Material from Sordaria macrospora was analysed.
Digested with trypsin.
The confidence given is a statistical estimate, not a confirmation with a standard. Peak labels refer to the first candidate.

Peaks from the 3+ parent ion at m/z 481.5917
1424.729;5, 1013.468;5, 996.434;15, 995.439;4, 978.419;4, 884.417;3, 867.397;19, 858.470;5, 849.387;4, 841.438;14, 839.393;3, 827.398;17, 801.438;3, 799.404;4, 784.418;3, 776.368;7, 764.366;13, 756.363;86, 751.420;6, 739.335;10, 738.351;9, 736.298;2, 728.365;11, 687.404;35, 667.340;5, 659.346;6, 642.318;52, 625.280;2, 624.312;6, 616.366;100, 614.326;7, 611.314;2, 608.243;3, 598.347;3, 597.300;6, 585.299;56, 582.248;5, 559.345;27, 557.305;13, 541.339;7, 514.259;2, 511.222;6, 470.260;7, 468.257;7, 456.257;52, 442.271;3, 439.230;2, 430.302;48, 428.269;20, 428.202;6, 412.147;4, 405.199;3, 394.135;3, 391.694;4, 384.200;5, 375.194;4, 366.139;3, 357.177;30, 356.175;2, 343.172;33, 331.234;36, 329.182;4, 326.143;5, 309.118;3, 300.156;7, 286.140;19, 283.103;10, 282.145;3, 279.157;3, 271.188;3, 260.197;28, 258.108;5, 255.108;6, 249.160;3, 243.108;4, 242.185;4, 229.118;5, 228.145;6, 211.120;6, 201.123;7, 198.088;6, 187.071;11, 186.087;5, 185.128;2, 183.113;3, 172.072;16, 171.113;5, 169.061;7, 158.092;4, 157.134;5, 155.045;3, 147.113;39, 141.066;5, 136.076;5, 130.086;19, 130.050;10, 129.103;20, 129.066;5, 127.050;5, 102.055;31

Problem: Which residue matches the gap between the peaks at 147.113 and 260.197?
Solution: The spacing of 113.084 matches leucine or isoleucine (L/I), whose residue mass is 113.084.

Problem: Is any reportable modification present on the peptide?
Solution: Modifications to report: none.

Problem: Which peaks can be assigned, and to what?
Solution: {"y1+": 147.113, "y2+": 260.197, "y3+": 331.234, "y4+": 430.302, "y5+": 559.345, "y6+": 616.366, "y7+": 687.404, "y8+": 801.438, "y9+": 858.470, "b2+": 228.145, "b3+": 343.172, "b4+": 456.257, "b5+": 585.299, "b6+": 642.318, "b7+": 756.363, "b8+": 827.398, "b9+": 884.417, "b10+": 1013.468, "y1-H2O+": 129.103, "y1-NH3+": 130.086, "y2-H2O+": 242.185, "y5-H2O+": 541.339, "y8-NH3+": 784.418, "y9-NH3+": 841.438, "b2-NH3+": 211.120, "b3-NH3+": 326.143, "b4-NH3+": 439.230, "b6-H2O+": 624.312, "b7-H2O+": 738.351, "b7-NH3+": 739.335, "b8-H2O++": 405.199, "b9-NH3+": 867.397, "b10-NH3+": 996.434, "a5+": 557.305, "a6+": 614.326, "a7+": 728.365, "a8+": 799.404, "internal AG": 129.066, "internal AI-CO": 157.134, "internal NA-CO": 158.092, "internal EG-H2O": 169.061, "internal VA": 171.113, "internal GN": 172.072, "internal AI": 185.128, "internal NA": 186.087, "internal EG": 187.071, "internal DL-CO": 201.123, "internal DL": 229.118, "internal GNA": 243.108, "internal AGE": 258.108, "internal LEG-H2O": 282.145, "internal GEV": 286.140, "internal LEG": 300.156, "internal AGEV": 357.177, "internal RDLE": 514.259, "imm. E": 102.055}

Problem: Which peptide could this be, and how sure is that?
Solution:
1) ARDLEGNAGEVAIK | 0.99

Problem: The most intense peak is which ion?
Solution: The m/z 616.366 peak is y6+, meaning the last 6 residues (GEVAIK), charge 1+.

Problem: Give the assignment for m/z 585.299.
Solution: The peak at m/z 585.299 is the ion b5+, which here means the first 5 residues (ARDLE), charge 1+.

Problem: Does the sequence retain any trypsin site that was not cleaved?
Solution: missed=1; after R2.